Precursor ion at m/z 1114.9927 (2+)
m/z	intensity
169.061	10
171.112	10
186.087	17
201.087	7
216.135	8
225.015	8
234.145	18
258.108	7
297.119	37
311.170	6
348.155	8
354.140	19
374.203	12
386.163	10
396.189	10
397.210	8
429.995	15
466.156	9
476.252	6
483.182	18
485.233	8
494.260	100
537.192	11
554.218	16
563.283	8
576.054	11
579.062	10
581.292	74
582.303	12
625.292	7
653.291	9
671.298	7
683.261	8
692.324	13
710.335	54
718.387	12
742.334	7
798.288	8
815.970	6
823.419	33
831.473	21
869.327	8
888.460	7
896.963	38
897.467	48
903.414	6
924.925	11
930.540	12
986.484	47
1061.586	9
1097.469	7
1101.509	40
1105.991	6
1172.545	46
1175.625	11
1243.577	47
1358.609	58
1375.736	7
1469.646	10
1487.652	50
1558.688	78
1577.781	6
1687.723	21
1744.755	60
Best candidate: VAT(+27.99)GQGEAEDAADYIESPYSK
P(correct): 0.75
Close rivals: something unlisted, probability 0.25
Observed mass: 2227.971 Da
Peak annotations:
169.061	10	n/a
171.112	10	b2
186.087	17	int GQ
201.087	7	int AT(+27.99)
216.135	8	y2-H2O
225.015	8	n/a
234.145	18	y2
258.108	7	int AT(+27.99)G
297.119	37	n/a
311.170	6	n/a
348.155	8	int SPY
354.140	19	n/a
374.203	12	n/a
386.163	10	n/a
396.189	10	n/a
397.210	8	y3
429.995	15	n/a
466.156	9	n/a
476.252	6	y4-H2O
483.182	18	n/a
485.233	8	b5
494.260	100	y4
537.192	11	n/a
554.218	16	n/a
563.283	8	y5-H2O
576.054	11	n/a
579.062	10	n/a
581.292	74	y5
582.303	12	n/a
625.292	7	n/a
653.291	9	b7-H2O
671.298	7	b7
683.261	8	n/a
692.324	13	y6-H2O
710.335	54	y6
718.387	12	n/a
742.334	7	b8
798.288	8	n/a
815.970	6	n/a
823.419	33	y7
831.473	21	n/a
869.327	8	n/a
888.460	7	n/a
896.963	38	n/a
897.467	48	n/a
903.414	6	n/a
924.925	11	n/a
930.540	12	n/a
986.484	47	y8
1061.586	9	n/a
1097.469	7	n/a
1101.509	40	y9
1105.991	6	p-H2O++
1172.545	46	y10
1175.625	11	n/a
1243.577	47	y11
1358.609	58	y12
1375.736	7	n/a
1469.646	10	y13-H2O
1487.652	50	y13
1558.688	78	y14
1577.781	6	n/a
1687.723	21	y15
1744.755	60	y16

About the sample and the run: organism=Segatella baroniae B14. Conditions of this sample: strain: B14; material: cells; medium: M2-B. Enzyme used for proteolysis: trypsin. These are HCD spectra acquired on Q Exactive HF.